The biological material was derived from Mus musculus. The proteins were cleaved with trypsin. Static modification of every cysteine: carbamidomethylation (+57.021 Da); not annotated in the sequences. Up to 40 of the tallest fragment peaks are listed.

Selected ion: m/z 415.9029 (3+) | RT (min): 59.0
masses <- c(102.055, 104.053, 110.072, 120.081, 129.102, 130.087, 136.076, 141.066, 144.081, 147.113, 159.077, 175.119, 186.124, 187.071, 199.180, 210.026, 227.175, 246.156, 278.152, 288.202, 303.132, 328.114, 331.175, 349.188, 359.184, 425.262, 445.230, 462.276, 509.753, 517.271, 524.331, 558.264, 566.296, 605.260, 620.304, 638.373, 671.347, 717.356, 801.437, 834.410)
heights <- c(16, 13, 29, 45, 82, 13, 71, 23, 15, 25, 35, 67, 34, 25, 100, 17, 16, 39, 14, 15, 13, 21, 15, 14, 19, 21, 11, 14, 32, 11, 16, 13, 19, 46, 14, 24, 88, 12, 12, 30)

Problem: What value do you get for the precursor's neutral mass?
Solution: It is 1244.687 Da, since (m/z − 1.00728) × 3 gives that value.

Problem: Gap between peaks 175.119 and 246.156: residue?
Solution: The interval measures 71.037 and matches alanine (A), residue mass 71.037.

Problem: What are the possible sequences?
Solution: LLGKYPNVDAR, very strong

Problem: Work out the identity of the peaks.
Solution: a(2) (199.180), y(6) (671.347), Imm-Y (136.076), y(1) (175.119), y(2) (246.156), y(7) (834.410), b(2) (227.175), internal GKY (349.188)
Probable co-eluting peptide: GEVGTYNVHLR [z=3] - b(2) (187.071), y(2) (288.202), y(3) (425.262), y(4) (524.331), y(5) (638.373), y(6) (801.437)